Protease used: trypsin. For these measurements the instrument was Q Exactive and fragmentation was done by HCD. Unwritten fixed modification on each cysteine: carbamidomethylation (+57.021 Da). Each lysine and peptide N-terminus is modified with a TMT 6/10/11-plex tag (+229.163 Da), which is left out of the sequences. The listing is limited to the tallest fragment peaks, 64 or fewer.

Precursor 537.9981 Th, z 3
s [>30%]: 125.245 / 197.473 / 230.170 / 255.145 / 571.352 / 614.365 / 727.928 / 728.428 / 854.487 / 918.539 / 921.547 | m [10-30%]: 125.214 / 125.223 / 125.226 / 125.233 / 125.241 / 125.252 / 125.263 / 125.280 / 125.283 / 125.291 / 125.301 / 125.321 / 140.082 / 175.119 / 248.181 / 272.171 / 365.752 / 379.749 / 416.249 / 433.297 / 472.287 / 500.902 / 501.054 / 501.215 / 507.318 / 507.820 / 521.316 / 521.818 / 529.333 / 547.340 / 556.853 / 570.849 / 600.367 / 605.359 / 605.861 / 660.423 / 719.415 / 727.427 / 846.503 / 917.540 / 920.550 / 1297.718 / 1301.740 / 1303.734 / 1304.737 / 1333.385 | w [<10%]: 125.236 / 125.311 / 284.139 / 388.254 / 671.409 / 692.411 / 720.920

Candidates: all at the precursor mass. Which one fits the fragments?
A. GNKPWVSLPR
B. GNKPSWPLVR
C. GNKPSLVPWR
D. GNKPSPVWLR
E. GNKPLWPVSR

Answer A: GNKPWVSLPR.

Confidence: 0.99
Fragment annotation:
y1 175.119
whole tag 230.170
y2-NH3 255.145
y2 272.171
b3++ 379.749
y4 472.287
b5++ 521.316
b5++ isotope 521.818
b6++ 570.849
y5 571.352
b7-H2O++ 605.359
b7-H2O++ isotope 605.861
b7++ 614.365
y7 854.487